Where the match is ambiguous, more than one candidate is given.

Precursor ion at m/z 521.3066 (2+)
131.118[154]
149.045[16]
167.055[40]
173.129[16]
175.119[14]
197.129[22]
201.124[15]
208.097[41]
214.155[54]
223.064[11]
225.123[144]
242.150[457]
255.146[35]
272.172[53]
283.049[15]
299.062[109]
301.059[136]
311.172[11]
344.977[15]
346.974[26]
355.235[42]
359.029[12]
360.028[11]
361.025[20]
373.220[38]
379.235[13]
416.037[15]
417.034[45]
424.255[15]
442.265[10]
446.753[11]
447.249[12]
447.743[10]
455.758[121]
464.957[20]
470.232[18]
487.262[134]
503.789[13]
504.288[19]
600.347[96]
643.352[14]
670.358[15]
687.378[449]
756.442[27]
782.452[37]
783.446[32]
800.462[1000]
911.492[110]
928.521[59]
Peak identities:
175.119 → y(1)
272.172 → y(2)
373.220 → y(3)
487.262 → y(4)
600.347 → y(5)
687.378 → y(6)
800.462 → y(7)
928.521 → y(8)
242.150 → b(2)
355.235 → b(3)
442.265 → b(4)
255.146 → y(2)-17
470.232 → y(4)-17
670.358 → y(6)-17
782.452 → y(7)-18
911.492 → y(8)-17
455.758 → y(8)-18^2+
225.123 → b(2)-17
424.255 → b(4)-18
214.155 → a(2)
173.129 → LS-28 internal
201.124 → LS internal
Call: IQLSINTPR
Match confidence: very high
Modifications: none | Calculated monoisotopic mass: 1040.5978 Da | Mass error: +0.8 ppm | Share of listed intensity explained: 77% | Backbone bonds with an ion: 8 of 8 | Organism: Homo sapiens | Observed mass: 1040.599 Da

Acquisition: Species of origin: Homo sapiens. The digesting enzyme was trypsin. How were the ions fragmented? By HCD.